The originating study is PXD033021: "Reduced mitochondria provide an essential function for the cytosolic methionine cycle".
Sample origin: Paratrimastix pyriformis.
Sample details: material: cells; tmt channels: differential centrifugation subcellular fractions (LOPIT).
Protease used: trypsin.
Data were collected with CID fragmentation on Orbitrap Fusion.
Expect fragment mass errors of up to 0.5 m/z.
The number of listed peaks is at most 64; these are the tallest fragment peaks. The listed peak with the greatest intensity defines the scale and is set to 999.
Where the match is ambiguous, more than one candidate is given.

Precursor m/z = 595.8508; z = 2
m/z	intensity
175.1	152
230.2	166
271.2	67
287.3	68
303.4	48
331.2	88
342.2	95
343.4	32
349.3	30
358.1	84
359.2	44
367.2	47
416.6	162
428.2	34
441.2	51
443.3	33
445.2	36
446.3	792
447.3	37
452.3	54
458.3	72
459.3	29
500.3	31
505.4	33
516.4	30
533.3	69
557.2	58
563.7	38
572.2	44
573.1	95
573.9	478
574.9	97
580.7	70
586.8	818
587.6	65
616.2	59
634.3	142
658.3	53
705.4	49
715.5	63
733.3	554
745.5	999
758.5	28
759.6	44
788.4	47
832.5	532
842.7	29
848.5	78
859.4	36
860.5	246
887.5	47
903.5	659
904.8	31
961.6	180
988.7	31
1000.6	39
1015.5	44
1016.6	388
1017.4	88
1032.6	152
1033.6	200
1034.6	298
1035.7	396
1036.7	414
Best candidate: [TMT6plex]-TDSTVVALR
Probability: 99%
Modified residues: a TMT 6/10/11-plex tag on the N-terminus | Theoretical neutral mass: 1189.6869 Da | Error: +0.1 ppm | Cleavages seen: 8 of 8 | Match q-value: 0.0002 | Taxon: Paratrimastix pyriformis | Precursor neutral mass: 1189.687 Da | Stretches of unproven order: none
Interpreted peaks: 175.1 -> y1, 271.2 -> y2-NH3, 303.4 -> a1, 331.2 -> b1, 342.2 -> y3-NH3, 359.2 -> y3, 428.2 -> b2-H2O, 441.2 -> y4-NH3, 446.3 -> b2, 447.3 -> b2 isotope, 458.3 -> y4, 459.3 -> y4 isotope, 505.4 -> a3, 533.3 -> b3, 586.8 -> precursor-H2O++, 634.3 -> b4, 705.4 -> a5, 715.5 -> b5-H2O, 733.3 -> b5, 745.5 -> y7, 832.5 -> b6, 860.5 -> y8, 903.5 -> b7, 1016.6 -> b8